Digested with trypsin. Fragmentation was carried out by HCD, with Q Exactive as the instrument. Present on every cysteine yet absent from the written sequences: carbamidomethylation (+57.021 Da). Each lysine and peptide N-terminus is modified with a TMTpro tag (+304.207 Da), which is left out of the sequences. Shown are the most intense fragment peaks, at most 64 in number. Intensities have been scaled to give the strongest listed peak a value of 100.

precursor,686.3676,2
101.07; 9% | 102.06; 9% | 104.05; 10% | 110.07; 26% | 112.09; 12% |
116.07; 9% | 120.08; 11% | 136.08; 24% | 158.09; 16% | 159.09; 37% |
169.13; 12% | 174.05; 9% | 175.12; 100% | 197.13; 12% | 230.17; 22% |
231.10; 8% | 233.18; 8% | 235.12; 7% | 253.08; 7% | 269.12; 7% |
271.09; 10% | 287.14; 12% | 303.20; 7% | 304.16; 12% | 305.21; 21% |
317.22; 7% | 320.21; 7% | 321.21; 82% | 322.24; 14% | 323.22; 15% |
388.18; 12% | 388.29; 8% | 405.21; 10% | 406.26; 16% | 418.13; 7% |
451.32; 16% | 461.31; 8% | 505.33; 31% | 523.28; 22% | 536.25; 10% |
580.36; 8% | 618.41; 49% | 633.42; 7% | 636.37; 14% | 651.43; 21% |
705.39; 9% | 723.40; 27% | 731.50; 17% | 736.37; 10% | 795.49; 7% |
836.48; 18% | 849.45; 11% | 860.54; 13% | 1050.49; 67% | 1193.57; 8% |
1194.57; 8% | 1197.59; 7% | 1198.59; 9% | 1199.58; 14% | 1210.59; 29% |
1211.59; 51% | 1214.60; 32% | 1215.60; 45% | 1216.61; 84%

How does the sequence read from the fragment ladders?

With m/z 686.3676 and charge 2+, the precursor has a neutral mass of 1370.721 Da.

Series: y; read from: C-terminus; start: water plus a proton (19.018):
y1 175.12: +156.10 = R
y2 304.16: +129.04 = E
y3 405.21: +101.05 = T
y4 536.25: +131.04 = M
y6 736.37: +200.12 = perhaps L/I + S, or T + V (order unknown)
y7 849.45: +113.08 = L/I
Remainder from the last y ion to MH+: 522.28 = perhaps A + M(+15.99), or M + S, after taking off the terminal +304.21 (order unknown)

b series, reading in from the N-terminus, initial value a proton (1.007):
b 523.28: +522.27 = perhaps A + M(+15.99), or M + S, after taking off the terminal +304.21 (order unknown)
b 636.37: +113.09 = L/I
b 723.40: +87.03 = S
b 836.48: +113.08 = L/I

Sequence with mass gaps: <522.27>LSLMTER. Mass does not tell L from I, so L stands for either.

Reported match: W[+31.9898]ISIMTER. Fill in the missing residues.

[+304.2071]-W[+31.9898] accounts for the 522.27 gap (calc. 522.276).
The whole peptide comes to 1370.719 Da, against 1370.721 measured.

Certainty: highly likely, 90%
Explained peaks: 175.12 is y1, 159.09 is imm. W, 723.40 is b3, 523.28 is b1, 305.21 is tag ion, 836.48 is b4, 158.09 is y1-NH3, 636.37 is b2, 112.09 is imm. R-NH3, 304.16 is y2, 287.14 is y2-NH3, 388.18 is y3-NH3, 849.45 is y7, 104.05 is imm. M, 405.21 is y3, 536.25 is y4, 736.37 is y6, 102.06 is imm. E, 705.39 is b3-H2O